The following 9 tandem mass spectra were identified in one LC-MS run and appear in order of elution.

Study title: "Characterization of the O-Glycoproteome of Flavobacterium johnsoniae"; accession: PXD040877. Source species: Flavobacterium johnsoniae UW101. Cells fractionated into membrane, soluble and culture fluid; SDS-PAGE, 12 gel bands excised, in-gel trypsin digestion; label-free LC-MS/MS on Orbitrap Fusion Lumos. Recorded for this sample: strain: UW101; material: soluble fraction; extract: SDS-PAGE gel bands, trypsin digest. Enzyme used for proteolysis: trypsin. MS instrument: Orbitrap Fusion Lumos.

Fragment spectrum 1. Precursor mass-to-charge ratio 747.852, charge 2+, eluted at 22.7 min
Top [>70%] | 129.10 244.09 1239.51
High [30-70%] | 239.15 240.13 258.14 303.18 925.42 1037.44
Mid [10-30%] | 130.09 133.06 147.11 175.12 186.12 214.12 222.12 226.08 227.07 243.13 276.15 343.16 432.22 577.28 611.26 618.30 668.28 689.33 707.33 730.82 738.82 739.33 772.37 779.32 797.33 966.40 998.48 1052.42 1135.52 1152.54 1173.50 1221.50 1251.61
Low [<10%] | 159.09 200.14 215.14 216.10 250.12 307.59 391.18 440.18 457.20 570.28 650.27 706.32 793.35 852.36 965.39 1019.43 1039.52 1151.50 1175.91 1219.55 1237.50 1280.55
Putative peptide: DQVNIKENYDEK
Confidence in the match: 0.99
Calculated monoisotopic mass: 1493.6998 Da | Share of listed intensity explained: 42% | Protein match: alpha-L-fucosidase (Fjoh_2040, A5FIA5) | Precursor neutral mass: 1493.689 Da
Peak annotations: y1-H2O = 129.10, y1-NH3 = 130.09, y1 = 147.11, a2 = 216.10, b2-H2O = 226.08, b2-NH3 = 227.07, b2 = 244.09, y2-H2O = 258.14, y2 = 276.15, b3 = 343.16, y3 = 391.18, b4-NH3 = 440.18, b4 = 457.20, b5 = 570.28, y5-H2O = 650.27, y5 = 668.28, parent-NH3++ = 739.33, y6-H2O = 779.32, y6 = 797.33, y7 = 925.42, y9-NH3 = 1135.52, y9 = 1152.54, b10 = 1219.55, y10 = 1251.61

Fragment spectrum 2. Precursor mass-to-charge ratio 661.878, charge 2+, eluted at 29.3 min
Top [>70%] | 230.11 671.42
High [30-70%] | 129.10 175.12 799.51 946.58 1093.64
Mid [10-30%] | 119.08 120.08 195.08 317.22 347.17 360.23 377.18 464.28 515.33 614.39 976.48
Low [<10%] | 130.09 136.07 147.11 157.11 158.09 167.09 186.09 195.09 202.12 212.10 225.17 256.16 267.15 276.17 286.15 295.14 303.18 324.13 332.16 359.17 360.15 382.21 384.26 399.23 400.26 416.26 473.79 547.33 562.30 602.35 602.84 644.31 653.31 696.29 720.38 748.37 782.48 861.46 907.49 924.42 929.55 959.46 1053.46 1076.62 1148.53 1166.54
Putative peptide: TQFFKGVVIQR
Confidence in the match: 0.99
Calculated monoisotopic mass: 1321.7507 Da | Share of listed intensity explained: 70% | Protein match: Large ribosomal subunit protein bL19 (rplS, A5FHV5) | Precursor neutral mass: 1321.741 Da
Peak annotations: F immonium = 120.08, y1-H2O = 157.11, y1-NH3 = 158.09, y1 = 175.12, a2 = 202.12, b2-H2O = 212.10, b2 = 230.11, internal GVV = 256.16, internal FF-CO = 267.15, internal FK = 276.17, y2-NH3 = 286.15, internal FF = 295.14, y2 = 303.18, b3-H2O = 359.17, b3-NH3 = 360.15, b3 = 377.18, internal KGVV = 384.26, y3-NH3 = 399.23, y7++ = 400.26, y3 = 416.26, y8++ = 473.79, y4 = 515.33, y9++ = 547.33, y10-NH3++ = 602.84, y5 = 614.39, y6 = 671.42, y7-NH3 = 782.48, y7 = 799.51, b8 = 907.49, y8-NH3 = 929.55, y8 = 946.58, y9-NH3 = 1076.62, y9 = 1093.64
Probably mixed in: RIEYWIDGDR, charge 2, m/z 661.82; its peaks: y3 = 347.17, b4 = 562.30, b5 = 748.37, b6 = 861.46, y7 = 924.42, b7 = 976.48, y8 = 1053.46, b9 = 1148.53, y9 = 1166.54

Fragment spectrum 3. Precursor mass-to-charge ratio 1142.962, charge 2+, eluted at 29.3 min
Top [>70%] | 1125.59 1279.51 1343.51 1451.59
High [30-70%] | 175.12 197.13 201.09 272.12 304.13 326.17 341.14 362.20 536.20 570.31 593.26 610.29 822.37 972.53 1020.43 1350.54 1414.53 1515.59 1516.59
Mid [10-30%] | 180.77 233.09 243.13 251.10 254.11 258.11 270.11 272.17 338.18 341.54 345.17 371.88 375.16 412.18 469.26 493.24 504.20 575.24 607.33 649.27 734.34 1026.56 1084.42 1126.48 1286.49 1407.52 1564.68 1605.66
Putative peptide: EAAYSAITAGSDM(+15.99)DM(+15.99)ESNAYR
Confidence in the match: 0.90
Calculated monoisotopic mass: 2283.9260 Da | Share of listed intensity explained: 31% | Protein match: Periplasmic beta-glucosidase (Fjoh_1567, A5FJM5) | Precursor neutral mass: 2283.909 Da
Peak annotations: y1 = 175.12, b2 = 201.09, b3-H2O = 254.11, b3 = 272.12, y2 = 338.18, b5-H2O = 504.20, b6-H2O = 575.24, b6 = 593.26, y5 = 610.29, y7-CH4SO = 822.37, y11-CH4SO = 1286.49, y12-CH4SO = 1343.51, y12 = 1407.52, y14-CH4SO = 1515.59, y14-CH4SO M+1 = 1516.59

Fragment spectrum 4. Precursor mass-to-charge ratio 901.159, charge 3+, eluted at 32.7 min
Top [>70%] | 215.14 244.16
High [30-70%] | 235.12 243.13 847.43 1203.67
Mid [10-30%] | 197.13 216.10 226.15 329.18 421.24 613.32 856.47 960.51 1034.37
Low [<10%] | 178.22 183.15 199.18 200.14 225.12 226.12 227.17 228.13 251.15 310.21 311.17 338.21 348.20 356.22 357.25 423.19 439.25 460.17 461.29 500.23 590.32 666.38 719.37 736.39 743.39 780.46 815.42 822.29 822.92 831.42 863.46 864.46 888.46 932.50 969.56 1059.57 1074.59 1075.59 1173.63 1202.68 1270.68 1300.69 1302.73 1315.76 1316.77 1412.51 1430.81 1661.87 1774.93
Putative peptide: ELLTNINTEDKKVPHIIEEQIPK
Confidence in the match: 0.90
Calculated monoisotopic mass: 2700.4698 Da | Share of listed intensity explained: 70% | Protein match: N-acetylmuramic acid 6-phosphate etherase (murQ, A5FAF8) | Precursor neutral mass: 2700.455 Da
Peak annotations: internal VP = 197.13, internal LL-CO = 199.18, internal NI-CO = 200.14, a2 = 215.14, internal TN = 216.10, b2-H2O = 225.12, y2-H2O = 226.15, internal LL = 227.17, internal NI = 228.13, internal PH = 235.12, b2 = 243.13, y2 = 244.16, internal HI = 251.15, internal LTN-H2O = 311.17, internal LTN = 329.18, b3-H2O = 338.21, internal PHI = 348.20, b3 = 356.22, y3 = 357.25, b4-H2O = 439.25, internal NTED = 460.17, internal PHII = 461.29, internal IEEQ = 500.23, internal PHIIE = 590.32, b6-H2O = 666.38, internal PHIIEE = 719.37, y6 = 743.39, y7 = 856.47, y8 = 969.56, y20++ = 1173.63, y10 = 1203.67, y11 = 1302.73

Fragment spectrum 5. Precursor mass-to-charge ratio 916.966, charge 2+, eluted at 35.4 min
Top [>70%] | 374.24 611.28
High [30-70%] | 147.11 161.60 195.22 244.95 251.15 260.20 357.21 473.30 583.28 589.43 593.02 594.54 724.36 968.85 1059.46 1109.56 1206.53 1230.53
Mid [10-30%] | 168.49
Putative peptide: SGSELHIDGYTSIVNLK
Confidence in the match: 0.90
Calculated monoisotopic mass: 1831.9316 Da | Share of listed intensity explained: 56% | Protein match: Candidate murein polymerase Glycosyltransferase family 51 (Fjoh_0829, A5FLR4) | Precursor neutral mass: 1831.917 Da
Peak annotations: y1 = 147.11, internal LH = 251.15, y2 = 260.20, y3-NH3 = 357.21, y3 = 374.24, y4 = 473.30, a6 = 583.28, b6 = 611.28, b7 = 724.36, b10 = 1059.46

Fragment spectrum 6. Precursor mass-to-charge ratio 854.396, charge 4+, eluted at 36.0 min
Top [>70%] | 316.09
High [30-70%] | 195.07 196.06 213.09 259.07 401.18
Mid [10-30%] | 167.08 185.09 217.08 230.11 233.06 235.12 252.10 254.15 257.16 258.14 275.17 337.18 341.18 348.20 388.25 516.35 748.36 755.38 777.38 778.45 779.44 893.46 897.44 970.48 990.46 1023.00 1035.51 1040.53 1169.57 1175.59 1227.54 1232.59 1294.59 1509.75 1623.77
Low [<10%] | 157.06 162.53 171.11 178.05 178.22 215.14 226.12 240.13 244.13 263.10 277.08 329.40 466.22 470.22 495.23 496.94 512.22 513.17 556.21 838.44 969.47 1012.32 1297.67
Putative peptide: EM(+15.99)GLTDSGEPLHM(+15.99)ITFNPDKEFDFDKIQK
Confidence in the match: 0.90
Calculated monoisotopic mass: 3413.5796 Da | Share of listed intensity explained: 43% | Protein match: Peptidase family M14-like protein (Fjoh_2612, A5FGM7) | Precursor neutral mass: 3413.555 Da
Peak annotations: b2-CH4SO = 213.09, y2-H2O = 257.16, y2-NH3 = 258.14, b2-H2O = 259.07, y2 = 275.17, b2 = 277.08, b3-H2O = 316.09, internal PDK = 341.18, internal PLH = 348.20, y3 = 388.25, internal PDKE = 470.22, internal PLHM(+15.99) = 495.23, y4 = 516.35, y12++ = 755.38, y6 = 778.45, y7 = 893.46, y8 = 1040.53, y9 = 1169.57, y10 = 1297.67, y12 = 1509.75, y13 = 1623.77

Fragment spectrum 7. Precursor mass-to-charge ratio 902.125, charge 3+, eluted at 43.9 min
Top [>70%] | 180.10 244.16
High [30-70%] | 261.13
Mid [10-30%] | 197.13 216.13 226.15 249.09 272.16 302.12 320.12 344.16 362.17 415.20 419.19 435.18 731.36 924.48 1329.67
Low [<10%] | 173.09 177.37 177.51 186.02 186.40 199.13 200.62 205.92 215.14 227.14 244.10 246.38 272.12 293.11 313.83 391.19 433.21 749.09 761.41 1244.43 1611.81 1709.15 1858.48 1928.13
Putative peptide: LM(+15.99)TAVITDDASKIYELYGVDFVPK
Confidence in the match: 0.90
Calculated monoisotopic mass: 2703.3717 Da | Share of listed intensity explained: 54% | Protein match: Transcriptional regulator, MarR family (Fjoh_4320, A5FBT9) | Precursor neutral mass: 2703.353 Da
Peak annotations: b2-CH4SO = 197.13, y2-H2O = 226.15, y2-NH3 = 227.14, y2 = 244.16, b2 = 261.13, internal GVD = 272.12, internal TAV = 272.16, internal M(+15.99)TA-H2O = 302.12, internal M(+15.99)TA = 320.12, b3-H2O = 344.16, b3 = 362.17, b4-H2O = 415.20, internal M(+15.99)TAV = 419.19, b4 = 433.21, internal YGVD = 435.18, y7 = 761.41, y8 = 924.48, y11 = 1329.67

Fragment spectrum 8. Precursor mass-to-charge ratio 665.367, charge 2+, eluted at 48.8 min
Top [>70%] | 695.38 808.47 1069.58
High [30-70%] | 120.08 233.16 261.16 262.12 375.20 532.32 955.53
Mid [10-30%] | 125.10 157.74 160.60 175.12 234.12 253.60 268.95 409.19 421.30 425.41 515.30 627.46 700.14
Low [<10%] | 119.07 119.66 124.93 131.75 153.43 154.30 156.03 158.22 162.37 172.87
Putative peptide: IFNFLYPLFR
Confidence in the match: 0.99
Calculated monoisotopic mass: 1328.7281 Da | Share of listed intensity explained: 77% | Protein match: Mechanosensing system component YbdG (Fjoh_2846, A5FG03) | Precursor neutral mass: 1328.719 Da
Peak annotations: F immonium = 120.08, y1 = 175.12, a2 = 233.16, internal FN-CO = 234.12, b2 = 261.16, internal FN = 262.12, b3 = 375.20, internal FNF = 409.19, y4-NH3 = 515.30, y4 = 532.32, y5 = 695.38, y6 = 808.47, y7 = 955.53, y8 = 1069.58

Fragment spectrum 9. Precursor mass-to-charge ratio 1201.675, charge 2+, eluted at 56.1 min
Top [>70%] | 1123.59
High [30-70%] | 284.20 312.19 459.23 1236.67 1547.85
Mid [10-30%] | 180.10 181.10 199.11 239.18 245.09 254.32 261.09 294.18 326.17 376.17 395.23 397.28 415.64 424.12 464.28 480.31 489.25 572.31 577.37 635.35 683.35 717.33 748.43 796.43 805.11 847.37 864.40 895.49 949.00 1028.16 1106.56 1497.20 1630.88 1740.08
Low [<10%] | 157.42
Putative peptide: LGIIPTIM(+15.99)PTLLPMFLNNFIK
Confidence in the match: 0.90
Calculated monoisotopic mass: 2401.3517 Da | Share of listed intensity explained: 60% | Protein match: Transcriptional regulator, LysR family (Fjoh_4767, A5FAK2) | Precursor neutral mass: 2401.335 Da
Peak annotations: b3 = 284.20, internal IPT-H2O = 294.18, internal IPT = 312.19, internal PMF = 376.17, b4 = 397.28, internal PTIM(+15.99) = 459.23, internal LPMF = 489.25, b6-H2O = 577.37, y5 = 635.35, internal PMFLNN = 717.33, y6 = 748.43, y7 = 895.49, y9-NH3 = 1106.56, y9 = 1123.59, y10 = 1236.67, y13 = 1547.85, y14-CH4SO = 1630.88